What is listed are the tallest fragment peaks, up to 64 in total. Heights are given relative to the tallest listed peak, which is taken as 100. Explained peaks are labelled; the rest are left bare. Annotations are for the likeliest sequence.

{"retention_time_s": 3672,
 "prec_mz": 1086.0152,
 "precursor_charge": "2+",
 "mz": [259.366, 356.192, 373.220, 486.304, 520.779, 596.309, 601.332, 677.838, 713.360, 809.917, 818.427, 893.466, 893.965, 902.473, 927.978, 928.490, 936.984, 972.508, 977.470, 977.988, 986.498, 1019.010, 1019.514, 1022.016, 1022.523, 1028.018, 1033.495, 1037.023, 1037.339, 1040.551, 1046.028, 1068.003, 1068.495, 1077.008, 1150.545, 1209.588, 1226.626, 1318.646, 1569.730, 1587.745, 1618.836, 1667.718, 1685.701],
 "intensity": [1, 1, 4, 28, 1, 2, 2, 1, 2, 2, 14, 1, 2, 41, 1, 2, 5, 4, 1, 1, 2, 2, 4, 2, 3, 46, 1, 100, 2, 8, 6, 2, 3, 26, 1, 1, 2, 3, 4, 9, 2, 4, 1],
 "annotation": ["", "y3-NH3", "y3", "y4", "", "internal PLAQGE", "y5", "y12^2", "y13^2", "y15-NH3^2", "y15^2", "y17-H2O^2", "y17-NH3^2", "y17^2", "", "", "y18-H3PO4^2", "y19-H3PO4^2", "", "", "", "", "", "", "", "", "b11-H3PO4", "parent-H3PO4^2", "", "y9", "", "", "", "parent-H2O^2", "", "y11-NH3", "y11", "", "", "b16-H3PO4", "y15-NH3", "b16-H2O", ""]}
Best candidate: EAS(+79.97)PAPLAQGEPGREDLPTR
Estimated confidence: 0.99
Precursor error: +4.7 ppm | Intensity explained: 75% | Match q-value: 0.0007 | Protein match: PHD and RING finger domain-containing protein 1 (PHRF1, Q9P1Y6) | Observed mass: 2170.016 Da

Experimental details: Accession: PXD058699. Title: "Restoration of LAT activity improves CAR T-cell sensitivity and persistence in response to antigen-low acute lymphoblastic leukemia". Sample: Homo sapiens. The sample: strain: Jurkat (CD22BBz CAR clone) co-incubated with NALM6; material: cells; time: 15 min co-incubation; extract: phosphopeptides (TiO2 and Fe-NTA enrichment); fraction: high pH fraction 11. The protease used was trypsin. Instrument: Q Exactive HF-X; fragmentation: HCD.